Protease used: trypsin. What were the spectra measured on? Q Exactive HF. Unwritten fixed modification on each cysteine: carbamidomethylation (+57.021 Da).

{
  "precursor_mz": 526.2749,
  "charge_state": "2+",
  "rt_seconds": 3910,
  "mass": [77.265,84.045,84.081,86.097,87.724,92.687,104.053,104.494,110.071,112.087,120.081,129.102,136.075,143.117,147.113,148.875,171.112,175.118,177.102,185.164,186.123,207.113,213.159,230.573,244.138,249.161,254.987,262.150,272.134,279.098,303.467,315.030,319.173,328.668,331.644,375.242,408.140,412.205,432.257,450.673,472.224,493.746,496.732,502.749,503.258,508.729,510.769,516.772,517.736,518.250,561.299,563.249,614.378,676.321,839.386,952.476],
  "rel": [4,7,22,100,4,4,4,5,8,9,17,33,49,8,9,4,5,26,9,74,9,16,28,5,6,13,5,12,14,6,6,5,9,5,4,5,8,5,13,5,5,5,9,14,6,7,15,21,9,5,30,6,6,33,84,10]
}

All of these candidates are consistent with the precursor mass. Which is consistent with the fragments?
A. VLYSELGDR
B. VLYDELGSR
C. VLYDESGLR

Candidate B: VLYDELGSR.

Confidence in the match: near certain, 99%
Fragment assignments: 84.045 imm E-H2O; 86.097 imm L/I; 112.087 imm R-NH3; 136.075 imm Y; 143.117 int LG-CO; 171.112 int LG; 175.118 y(1); 185.164 a(2); 213.159 b(2); 244.138 y(2)-H2O; 262.150 y(2); 279.098 int YD; 319.173 y(3); 408.140 int YDE; 432.257 y(4); 561.299 y(5); 676.321 y(6); 839.386 y(7); 952.476 y(8)